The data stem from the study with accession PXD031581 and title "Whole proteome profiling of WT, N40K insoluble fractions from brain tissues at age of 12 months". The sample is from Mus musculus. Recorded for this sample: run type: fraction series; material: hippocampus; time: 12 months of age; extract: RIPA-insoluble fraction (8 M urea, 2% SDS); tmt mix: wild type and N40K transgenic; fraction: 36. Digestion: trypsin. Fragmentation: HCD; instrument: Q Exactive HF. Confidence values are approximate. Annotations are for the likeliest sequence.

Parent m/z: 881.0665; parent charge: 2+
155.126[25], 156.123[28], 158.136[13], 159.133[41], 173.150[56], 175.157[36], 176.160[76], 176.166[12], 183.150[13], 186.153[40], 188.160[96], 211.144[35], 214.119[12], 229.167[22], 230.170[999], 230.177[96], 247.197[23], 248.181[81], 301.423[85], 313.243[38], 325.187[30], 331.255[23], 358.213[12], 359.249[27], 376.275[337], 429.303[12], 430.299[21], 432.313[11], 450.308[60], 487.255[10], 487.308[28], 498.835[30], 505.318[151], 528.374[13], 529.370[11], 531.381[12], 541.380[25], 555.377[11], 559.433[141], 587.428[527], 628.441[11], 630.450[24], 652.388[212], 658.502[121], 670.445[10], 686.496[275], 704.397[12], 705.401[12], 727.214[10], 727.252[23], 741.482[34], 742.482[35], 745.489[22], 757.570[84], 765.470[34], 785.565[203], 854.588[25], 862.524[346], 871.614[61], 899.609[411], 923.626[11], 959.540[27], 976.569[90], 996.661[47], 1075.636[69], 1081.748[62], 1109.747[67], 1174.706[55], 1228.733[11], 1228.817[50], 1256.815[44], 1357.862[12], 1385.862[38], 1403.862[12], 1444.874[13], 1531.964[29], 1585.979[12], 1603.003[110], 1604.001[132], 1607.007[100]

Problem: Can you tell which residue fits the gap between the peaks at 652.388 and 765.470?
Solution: Observed 113.082, residue mass 113.084, matched to leucine or isoleucine (L/I).

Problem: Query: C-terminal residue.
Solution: K, lysine.

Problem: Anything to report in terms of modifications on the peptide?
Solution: Yes, the peptide has a TMT 6/10/11-plex tag on the N-terminus, a TMT 6/10/11-plex tag on K1 and a TMT 6/10/11-plex tag on K9.

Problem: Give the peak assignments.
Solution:
- y1, 376.275
- y2, 505.318
- y3, 652.388
- y4, 765.470
- y5, 862.524
- y6, 976.569
- y7, 1075.636
- y8, 1174.706
- b1, 587.428
- b2, 686.496
- b3, 785.565
- b4, 899.609
- b4++, 450.308
- b5, 996.661
- b5++, 498.835
- b6, 1109.747
- b6++, 555.377
- b7, 1256.815
- b8, 1385.862
- y1-NH3, 359.249
- y2-H2O, 487.308
- y6-NH3, 959.540
- a1, 559.433
- a2, 658.502
- a3, 757.570
- a4, 871.614
- a6, 1081.748
- a7, 1228.817
- a8, 1357.862
- int. PL-CO, 183.150
- int. PL, 211.144
- int. VN, 214.119
- int. NPL, 325.187
- int. PLF, 358.213
- int. PLFE, 487.255
- cleaved tag, 230.170

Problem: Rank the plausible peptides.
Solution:
1) (+229.16)-K(+229.16)VVNPLFEK(+229.16) (very strong, 99%)

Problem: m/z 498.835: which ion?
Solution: Identity of m/z 498.835: b5++ - the first 5 residues (KVVNP), charge 2+.

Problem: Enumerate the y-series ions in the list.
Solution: y1, y2, y3, y4, y5, y6, y7 and y8.

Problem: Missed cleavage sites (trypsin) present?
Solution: Missed cleavage count: 1; located after K1.

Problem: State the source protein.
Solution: Large ribosomal subunit protein eL8 (Rpl7a, P12970), residues 26 to 34.